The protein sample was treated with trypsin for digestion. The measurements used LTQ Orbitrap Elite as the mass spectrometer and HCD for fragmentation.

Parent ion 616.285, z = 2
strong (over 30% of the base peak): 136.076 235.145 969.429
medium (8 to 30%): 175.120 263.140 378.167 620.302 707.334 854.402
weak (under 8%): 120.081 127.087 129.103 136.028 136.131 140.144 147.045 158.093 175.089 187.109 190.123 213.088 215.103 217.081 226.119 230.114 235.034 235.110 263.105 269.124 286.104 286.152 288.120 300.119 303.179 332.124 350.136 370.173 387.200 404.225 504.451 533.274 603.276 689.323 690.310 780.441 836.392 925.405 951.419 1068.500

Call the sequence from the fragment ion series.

The precursor has m/z 616.285 and charge 2+, which gives a neutral mass of 1230.555 Da.

y series, C-terminal end first, starting from the mass of water plus a proton (19.018):
y1 175.120: +156.102 = R
y2 303.179: +128.059 = Q
y3 404.225: +101.046 = T
y4 533.274: +129.049 = E
y5 620.302: +87.028 = S
y6 707.334: +87.032 = S
y7 854.402: +147.068 = F
y8 969.429: +115.027 = D
y9 1068.500: +99.071 = V
Last y ion to whole peptide (MH+): 163.06 = Y

The b ions, taken from the N-terminus, build up from a proton (1.007):
b2 263.140: +262.133 = perhaps V + Y (order unknown)
b3 378.167: +115.027 = D

This spectrum was matched to YVDFSSETQR, which has a computed mass of 1230.552 Da.

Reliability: 0.99
Peak labels:
175.12	y1
303.18	y2
404.23	y3
533.27	y4
620.30	y5
707.33	y6
854.40	y7
969.43	y8
1068.50	y9
263.14	b2
378.17	b3
158.09	y1-NH3
286.15	y2-NH3
387.20	y3-NH3
603.28	y5-NH3
689.32	y6-H2O
690.31	y6-NH3
836.39	y7-H2O
951.42	y8-H2O
235.15	a2
187.11	internal VD-CO
215.10	internal VD
217.08	internal SE
230.11	internal TQ
235.11	internal FS
263.11	internal DF
332.12	internal DFS-H2O
350.14	internal DFS
120.08	Imm-F
136.08	Imm-Y